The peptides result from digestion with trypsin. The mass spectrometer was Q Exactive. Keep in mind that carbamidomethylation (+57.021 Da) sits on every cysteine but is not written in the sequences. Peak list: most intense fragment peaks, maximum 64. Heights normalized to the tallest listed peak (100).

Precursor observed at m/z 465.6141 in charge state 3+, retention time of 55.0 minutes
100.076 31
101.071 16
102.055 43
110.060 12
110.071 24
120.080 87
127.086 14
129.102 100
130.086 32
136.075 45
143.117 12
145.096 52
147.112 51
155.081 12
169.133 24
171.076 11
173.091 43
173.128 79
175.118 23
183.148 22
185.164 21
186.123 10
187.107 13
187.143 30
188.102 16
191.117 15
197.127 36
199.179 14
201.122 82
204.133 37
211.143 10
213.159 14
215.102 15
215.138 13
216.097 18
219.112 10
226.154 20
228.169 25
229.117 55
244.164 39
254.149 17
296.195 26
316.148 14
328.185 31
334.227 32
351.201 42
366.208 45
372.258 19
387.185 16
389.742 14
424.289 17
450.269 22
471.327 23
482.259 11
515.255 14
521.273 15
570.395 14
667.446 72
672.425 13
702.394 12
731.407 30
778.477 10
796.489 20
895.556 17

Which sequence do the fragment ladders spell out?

A precursor at m/z 465.6141 with charge 3+ means a neutral mass of 1393.820 Da.

y ladder, starting at 19.018 for water plus a proton, read from the C-terminus:
y1 147.112: +128.094 = K
y2 244.164: +97.052 = P
y3 372.258: +128.094 = K
y4 471.327: +99.069 = V
y5 570.395: +99.068 = V
y6 667.446: +97.051 = P
y7 796.489: +129.043 = E
y8 895.556: +99.067 = V
From: last y ion; to: whole peptide (MH+); difference: 499.27 = unidentified residues

b ions, from the N-terminus, starting at a proton (1.007):
b2 173.091: +172.084 = perhaps A + T (order unknown)
b4 387.185: +214.094 = perhaps D + V (order unknown)

From b 387.185, y 895.556 and the neutral mass: 113.09 = L/I

Partial sequence: (172.084 Da)(214.094 Da)LVEPVVKPK. L is written for L/I.

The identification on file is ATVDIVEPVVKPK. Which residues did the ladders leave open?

172.084: AT, 172.085 by calculation
214.094: VD, 214.095 by calculation
The whole peptide comes to 1393.818 Da, against 1393.820 measured.

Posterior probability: 99%
Peaks accounted for: 129.102 (y1-H2O), 667.446 (y6), 145.096 (a2), 147.112 (y1), 173.091 (b2), 102.055 (Imm-E), 244.164 (y2), 334.227 (y6++), 130.086 (y1-NH3), 328.185 (VDI internal), 296.195 (PVV internal), 471.327 (y4), 796.489 (y7), 226.154 (y2-H2O), 372.258 (y3), 424.289 (PVVK internal), 895.556 (y8), 254.149 (b3-H2O), 387.185 (b4), 570.395 (y5), 389.742 (y7-H2O++), 316.148 (TVD internal), 155.081 (b2-H2O), 482.259 (b5-H2O), 778.477 (y7-H2O)